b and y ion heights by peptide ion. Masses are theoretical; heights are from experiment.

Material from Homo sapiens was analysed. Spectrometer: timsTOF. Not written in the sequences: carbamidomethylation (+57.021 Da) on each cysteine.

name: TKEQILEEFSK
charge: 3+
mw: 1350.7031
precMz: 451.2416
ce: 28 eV
mz_values: [230.1499,359.1925,381.2133,487.2511,510.2558,600.3351,639.2985,713.4192,752.3825,1122.5677]
intensity_values: [50,15,97,66,56,46,100,72,57,47]
label: ["b2","b3","y3","b4","y4","b5","y5","b6","y6","y9"]

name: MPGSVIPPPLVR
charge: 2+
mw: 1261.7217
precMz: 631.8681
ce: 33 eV
mz_values: [472.2224,484.3242,581.3770,678.4297,682.3593,791.5138,890.5822]
intensity_values: [69,89,34,73,47,100,59]
label: ["b5","y4","y5","y6","b7","y7","y8"]

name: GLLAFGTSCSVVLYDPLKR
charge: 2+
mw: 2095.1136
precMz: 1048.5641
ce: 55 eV
mz_values: [284.1969,303.2139,355.2340,416.2980,502.3024,513.3508,559.3239,628.3777,660.3715,791.4410,904.5251,1003.5935,1102.6619,1349.7246,1436.7566]
intensity_values: [49,52,55,34,95,100,35,42,85,39,47,48,35,26,32]
label: ["b3","y2","b4","y3","b5","y4","b6","y5","b7","y6","y7","y8","y9","y11","y12"]

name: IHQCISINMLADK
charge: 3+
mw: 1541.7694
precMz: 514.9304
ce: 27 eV
mz_values: [262.1397,333.1768,370.1814,379.2088,402.7178,446.2339,446.2609,483.7449,539.2395,577.3014,652.3235,691.3444,715.3500,739.3556,804.4284,852.4396,891.4604]
intensity_values: [65,80,78,97,96,13,36,89,43,82,73,100,32,24,100,60,65]
label: ["y2","y3","b6 2+","b3","y7 2+","y8 2+","y4","b8 2+","b4","y5","b5","y6","y12 2+","b6","y7","b7","y8"]

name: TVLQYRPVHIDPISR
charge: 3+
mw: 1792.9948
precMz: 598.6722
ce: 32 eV
mz_values: [201.1234,262.1510,381.2189,419.2325,472.2878,517.2931,547.8089,587.3148,595.3436,605.3293,661.8644,676.8753,700.3988,710.3908,740.9046,761.4305,797.4467,837.4577,846.9808,858.4832,936.5261,957.5516,1033.5789,1094.6106]
intensity_values: [18,20,43,46,100,13,43,34,23,5,23,14,54,14,58,16,92,16,8,16,6,30,20,15]
label: ["b2","y2","b6 2+","y7 2+","y4","y9 2+","b9 2+","y5","y10 2+","b5","b11 2+","y11 2+","y6","b12 2+","y12 2+","b6","y13 2+","y7","y14 2+","b7","y8","b8","y9","b9"]

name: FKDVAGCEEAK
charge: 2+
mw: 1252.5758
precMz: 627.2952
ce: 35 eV
mz_values: [218.1499,276.1707,347.1925,391.1976,476.2351,490.2660,561.3031,636.2657,693.2872,764.3243,778.3552,863.3928,907.3978,978.4197,1036.4404,1107.4775]
intensity_values: [30,21,45,66,33,39,17,21,27,65,16,38,24,100,14,15]
label: ["y2","b2","y3","b3","y4","b4","b5","y5","y6","y7","b7","y8","b8","y9","b9","b10"]

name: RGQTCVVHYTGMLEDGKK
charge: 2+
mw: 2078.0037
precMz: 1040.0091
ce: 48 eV
mz_values: [447.2562,689.3828,702.3351,820.4233,877.4448,938.4625,1278.6147]
intensity_values: [78,81,100,90,88,76,33]
label: ["y4","y6","b6","y7","y8","b8","y11"]